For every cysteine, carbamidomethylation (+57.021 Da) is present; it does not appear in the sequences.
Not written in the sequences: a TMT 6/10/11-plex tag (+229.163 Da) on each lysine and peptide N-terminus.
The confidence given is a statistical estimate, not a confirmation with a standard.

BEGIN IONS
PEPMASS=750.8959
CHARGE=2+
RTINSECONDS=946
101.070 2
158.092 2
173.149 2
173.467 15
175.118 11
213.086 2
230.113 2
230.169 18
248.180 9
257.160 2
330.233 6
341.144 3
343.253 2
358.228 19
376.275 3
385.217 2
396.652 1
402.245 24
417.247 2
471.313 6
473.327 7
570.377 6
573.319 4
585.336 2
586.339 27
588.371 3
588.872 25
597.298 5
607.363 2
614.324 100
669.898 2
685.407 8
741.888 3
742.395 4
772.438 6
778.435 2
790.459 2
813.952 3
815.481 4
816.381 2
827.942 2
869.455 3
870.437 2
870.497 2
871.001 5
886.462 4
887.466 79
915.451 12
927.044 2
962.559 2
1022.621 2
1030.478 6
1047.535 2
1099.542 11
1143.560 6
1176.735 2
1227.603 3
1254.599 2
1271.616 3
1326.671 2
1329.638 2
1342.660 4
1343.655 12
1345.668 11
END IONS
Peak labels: y1 175.118 | y3 402.245 | y5 614.324 | y7 816.381 | y8 915.451 | y9 1030.478 | y10 1143.560 | b1 358.228 | b2 471.313 | b3 586.339 | b4 685.407 | b5 772.438 | b6 887.466 | b8 1099.542 | b9 1227.603 | b10 1326.671 | y1-NH3 158.092 | y2-NH3 257.160 | y3-NH3 385.217 | y5-NH3 597.298 | b6-H2O 869.455 | b6-NH3 870.437 | a1 330.233 | prec-H2O^2 741.888 | DP internal 213.086 | PDQ internal 341.144 | immonium Q 101.070 | intact tag 230.169 | prec-H2O^2 M+1 742.395
Top candidate: QLDVSDPDQVR (confidence 0.99)
Modifications: only the fixed ones | Chemical formula: C60[13C]4H106N17[15N]O23 | Precursor error: -0.7 ppm | From protein: Major facilitator superfamily (MFS) profile domain-containing protein (CTHT_0033850, G0S5W4) | Protein positions: 536-546 | Cleavage: one end was not made by the enzyme

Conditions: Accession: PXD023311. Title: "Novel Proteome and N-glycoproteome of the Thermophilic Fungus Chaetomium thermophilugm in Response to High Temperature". The sample derives from Thermochaetoides thermophila. Sample details: strain: CGMCC 3.17990; material: mycelium; medium: CCM medium; time: 3 days growth; temperature: 30, 50 and 55 °C mixed in one TMT set; fraction: 1. The peptides come from proteins digested with trypsin. How were the spectra acquired? On Q Exactive Plus, using HCD.